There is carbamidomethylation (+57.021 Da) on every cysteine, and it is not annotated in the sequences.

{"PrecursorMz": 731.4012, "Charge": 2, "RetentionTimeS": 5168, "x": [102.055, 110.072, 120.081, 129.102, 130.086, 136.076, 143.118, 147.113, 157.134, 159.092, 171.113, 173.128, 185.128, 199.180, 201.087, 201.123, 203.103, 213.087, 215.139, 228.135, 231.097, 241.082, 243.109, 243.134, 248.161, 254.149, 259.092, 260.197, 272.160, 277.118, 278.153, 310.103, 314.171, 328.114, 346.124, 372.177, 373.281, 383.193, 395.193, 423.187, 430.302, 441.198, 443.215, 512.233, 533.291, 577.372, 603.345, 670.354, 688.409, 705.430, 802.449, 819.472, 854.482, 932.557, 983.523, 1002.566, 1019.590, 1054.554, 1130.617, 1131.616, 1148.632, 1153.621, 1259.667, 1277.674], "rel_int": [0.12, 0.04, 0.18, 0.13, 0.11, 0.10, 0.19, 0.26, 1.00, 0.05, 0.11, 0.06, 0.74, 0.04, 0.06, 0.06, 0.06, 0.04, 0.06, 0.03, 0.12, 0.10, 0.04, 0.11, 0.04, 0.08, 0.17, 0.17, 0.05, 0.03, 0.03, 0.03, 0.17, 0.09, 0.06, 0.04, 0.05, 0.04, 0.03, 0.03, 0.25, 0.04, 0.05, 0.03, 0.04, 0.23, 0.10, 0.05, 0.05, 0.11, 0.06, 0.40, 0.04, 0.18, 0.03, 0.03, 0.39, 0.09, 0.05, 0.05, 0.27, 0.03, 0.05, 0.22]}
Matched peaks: 147.11: y1 +K, 260.20: y2 +L, 373.28: y3 +L, 430.30: y4 +G, 577.37: y5 +F, 705.43: y6 +Q, 819.47: y7 +N, 932.56: y8 +L, 1019.59: y9 +S, 1148.63: y10 +E, 1277.67: y11 +E, 185.13: b2 +AL, 314.17: b3 +E, 443.22: b4 +E, 129.10: y1-H2O, 130.09: y1-NH3, 688.41: y6-NH3, 802.45: y7-NH3, 1002.57: y9-NH3, 1130.62: y10-H2O, 1259.67: y11-H2O, 512.23: b5-H2O, 157.13: a2, 143.12: internal-GL-CO, 171.11: internal-GL, 173.13: internal-SL-CO, 201.12: internal-SL, 215.14: internal-LE-CO, 228.14: internal-LN, 231.10: internal-EE-CO, 241.08: internal-EE-H2O, 243.11: internal-NQ, 243.13: internal-LE, 259.09: internal-EE, 328.11: internal-EES-H2O, 346.12: internal-EES, 372.18: internal-LEE, 102.06: imm. E, 120.08: imm. F, 1131.62: y10-H2O M+1
Interpretation: ALEESLNQFGLLK, 99%
Monoisotopic mass: 1460.7875 Da
Precursor error: +0.2 ppm
Precursor neutral mass: 1460.788 Da
Residues the ladder does not order: A1-L2

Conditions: Material from Giardia lamblia ATCC 50803 was analysed. Experimental condition: material: trophozoite cells; medium: TYI-S-33; strain: WB-C6; genotype: parental, metronidazole sensitive. The peptides come from proteins digested with trypsin. Run on Q Exactive Plus, fragmented with HCD.